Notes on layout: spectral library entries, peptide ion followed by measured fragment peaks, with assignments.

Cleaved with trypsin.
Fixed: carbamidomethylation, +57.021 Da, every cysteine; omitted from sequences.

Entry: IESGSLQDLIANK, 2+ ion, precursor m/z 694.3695
1387.741 999 prec+; 1369.714 711; 801.443 604 y(7)+; 1145.609 539 y(11)+; 673.382 538 y(6)+; 573.311 401 y(11)++;
332.187 393 y(3)+; 685.360 323 prec-H2O++; 914.525 236 y(8)+; 445.272 220 y(4)+; 637.828 211 y(12)++; 243.130 189 b(2)+;
559.304 183 a(6)+; 558.351 178 y(5)+; 862.431 172; 1056.563 171 b(10)+; 261.151 165; 261.158 121 y(2)+;
816.472 119; 587.304 119 b(6)+; 781.409 119; 330.161 118 b(3)+; 697.338 112 b(7)-H2O+; 884.448 108;
361.136 104; 702.380 104; 754.371 103; 815.465 102; 446.215 100; 1015.571 98;
588.262 93; 425.190 92; 676.359 90; 563.247 89; 699.279 88; 470.257 85 int(LQDL);
571.270 85; 663.327 82; 564.304 81 y(11)-H2O++; 814.425 81
Chance of being right: 0.99

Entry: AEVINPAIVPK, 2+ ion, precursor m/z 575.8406
624.404 999 y(6)+; 738.446 836 y(7)+; 851.530 764 y(8)+; 300.151 508 b(3)+; 966.499 460; 349.145 300;
608.377 277; 495.286 269; 803.437 246; 467.291 236 y(9)-NH3++; 519.291 235; 732.402 217;
950.594 216 y(9)+; 618.358 190; 381.246 155 int(PAIV); 312.705 150 y(6)++; 695.368 143 b(7)+; 508.294 131;
808.454 127 b(8)+; 624.328 122 b(6)+; 615.308 120; 413.235 119 b(4)+; 708.448 119; 242.145 114;
707.437 114; 456.319 111 y(4)+; 396.217 109; 450.266 106; 283.141 105; 527.273 105 b(5)+;
244.157 96; 385.240 91 a(4)+; 579.255 88; 282.175 84; 285.144 83; 448.210 79;
325.178 77; 476.717 76; 426.295 74; 439.274 70
Chance of being right: 0.99